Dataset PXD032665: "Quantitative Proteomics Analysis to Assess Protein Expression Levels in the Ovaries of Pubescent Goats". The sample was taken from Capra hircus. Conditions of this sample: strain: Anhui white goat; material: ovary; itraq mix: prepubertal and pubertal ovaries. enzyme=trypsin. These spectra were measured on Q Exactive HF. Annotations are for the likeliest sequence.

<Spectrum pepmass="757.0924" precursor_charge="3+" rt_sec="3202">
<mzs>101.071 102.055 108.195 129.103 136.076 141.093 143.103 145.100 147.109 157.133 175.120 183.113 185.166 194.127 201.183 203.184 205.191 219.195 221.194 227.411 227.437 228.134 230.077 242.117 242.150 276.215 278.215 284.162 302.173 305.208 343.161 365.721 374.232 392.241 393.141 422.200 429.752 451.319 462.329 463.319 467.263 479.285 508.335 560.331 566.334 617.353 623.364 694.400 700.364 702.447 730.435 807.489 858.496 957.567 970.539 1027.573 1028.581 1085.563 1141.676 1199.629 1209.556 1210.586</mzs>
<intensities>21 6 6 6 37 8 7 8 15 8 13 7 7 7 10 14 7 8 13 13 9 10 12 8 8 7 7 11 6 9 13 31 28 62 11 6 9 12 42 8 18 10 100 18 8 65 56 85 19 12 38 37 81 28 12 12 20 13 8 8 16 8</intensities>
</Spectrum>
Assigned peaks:
101.071,Imm-Q
136.076,Imm-Y
228.134,internal-QV
230.077,internal-ND
242.150,internal-LQ
305.208,intact tag
343.161,internal-LND
392.241,b1
393.141,internal-NDY
451.319,y1
467.263,internal-PAGLQ
560.331,b3
617.353,b4
623.364,y2
694.400,y3
730.435,b5
807.489,y4
858.496,b6
957.567,b7
970.539,y5
1085.563,y6
1199.629,y7
Interpretation: (itraq8)-SPAGLQVLNDYLAD(cam)K(itraq8) (prob. 75%)
Neutral mass: 2268.255 Da